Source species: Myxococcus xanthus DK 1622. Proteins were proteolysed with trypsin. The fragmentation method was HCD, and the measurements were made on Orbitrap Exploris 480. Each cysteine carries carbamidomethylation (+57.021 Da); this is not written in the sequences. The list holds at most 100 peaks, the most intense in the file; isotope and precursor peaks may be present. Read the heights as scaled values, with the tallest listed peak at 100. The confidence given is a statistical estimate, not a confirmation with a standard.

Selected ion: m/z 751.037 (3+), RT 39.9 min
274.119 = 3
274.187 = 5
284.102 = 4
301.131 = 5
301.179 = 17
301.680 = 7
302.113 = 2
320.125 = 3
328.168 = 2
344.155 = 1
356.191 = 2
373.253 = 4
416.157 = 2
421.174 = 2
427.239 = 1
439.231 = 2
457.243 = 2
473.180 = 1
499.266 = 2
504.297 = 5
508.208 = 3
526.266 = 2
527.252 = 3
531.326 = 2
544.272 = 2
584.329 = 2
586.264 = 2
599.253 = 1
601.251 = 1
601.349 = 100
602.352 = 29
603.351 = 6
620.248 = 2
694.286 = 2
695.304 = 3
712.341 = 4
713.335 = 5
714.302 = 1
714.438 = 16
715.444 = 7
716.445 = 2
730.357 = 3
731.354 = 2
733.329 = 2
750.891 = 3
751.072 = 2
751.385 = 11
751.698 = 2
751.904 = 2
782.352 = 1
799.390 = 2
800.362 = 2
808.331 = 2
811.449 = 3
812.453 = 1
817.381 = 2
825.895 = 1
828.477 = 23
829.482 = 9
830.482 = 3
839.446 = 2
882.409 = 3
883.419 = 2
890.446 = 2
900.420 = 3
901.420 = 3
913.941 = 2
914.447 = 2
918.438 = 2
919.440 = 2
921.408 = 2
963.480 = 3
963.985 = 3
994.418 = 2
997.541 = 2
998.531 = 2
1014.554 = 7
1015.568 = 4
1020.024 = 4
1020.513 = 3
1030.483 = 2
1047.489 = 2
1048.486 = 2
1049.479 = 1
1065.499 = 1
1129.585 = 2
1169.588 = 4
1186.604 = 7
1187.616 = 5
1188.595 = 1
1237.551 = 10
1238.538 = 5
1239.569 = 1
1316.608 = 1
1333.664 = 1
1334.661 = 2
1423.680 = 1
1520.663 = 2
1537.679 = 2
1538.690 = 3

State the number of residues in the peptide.
A total of 20 residues.

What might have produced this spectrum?
LAGNTSWSTFGDWNLPMVVR (confident, 99%)

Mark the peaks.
[(274.119, "internal SW"), (274.187, "y2"), (301.131, "internal WN"), (301.179, "y5 2+"), (301.680, "y5 2+ isotope"), (302.113, "internal DW"), (320.125, "internal FGD"), (328.168, "internal PMV"), (344.155, "internal AGNT"), (356.191, "b4"), (373.253, "y3"), (416.157, "internal DWN"), (421.174, "internal TFGD"), (427.239, "internal PMVV"), (439.231, "b5-H2O"), (457.243, "b5"), (473.180, "internal GDWN"), (499.266, "y8-NH3 2+"), (504.297, "y4"), (526.266, "b6-H2O"), (527.252, "b6-NH3"), (544.272, "b6"), (584.329, "y5-NH3"), (601.349, "y5"), (602.352, "y5 isotope"), (603.351, "y5 2nd isotope"), (712.341, "b7-H2O"), (713.335, "b7-NH3"), (714.438, "y6"), (715.444, "y6 isotope"), (716.445, "y6 2nd isotope"), (730.357, "b7"), (731.354, "b7 isotope"), (800.362, "b8-NH3"), (811.449, "y7-NH3"), (812.453, "y7-NH3 isotope"), (817.381, "b8"), (828.477, "y7"), (829.482, "y7 isotope"), (830.482, "y7 2nd isotope"), (900.420, "b9-H2O"), (901.420, "b9-H2O isotope"), (918.438, "b9"), (919.440, "b9 isotope"), (997.541, "y8-NH3"), (1014.554, "y8"), (1047.489, "b10-H2O"), (1048.486, "b10-NH3"), (1065.499, "b10"), (1129.585, "y9"), (1169.588, "y10-NH3"), (1186.604, "y10"), (1187.616, "y10 isotope"), (1237.551, "b12"), (1333.664, "y11"), (1334.661, "y11 isotope"), (1520.663, "b14-NH3"), (1537.679, "b14"), (1538.690, "b14 isotope")]

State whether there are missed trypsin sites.
It has none.

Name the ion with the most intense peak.
For m/z 601.349, the assignment is y5: the last 5 residues (PMVVR), charge 1+.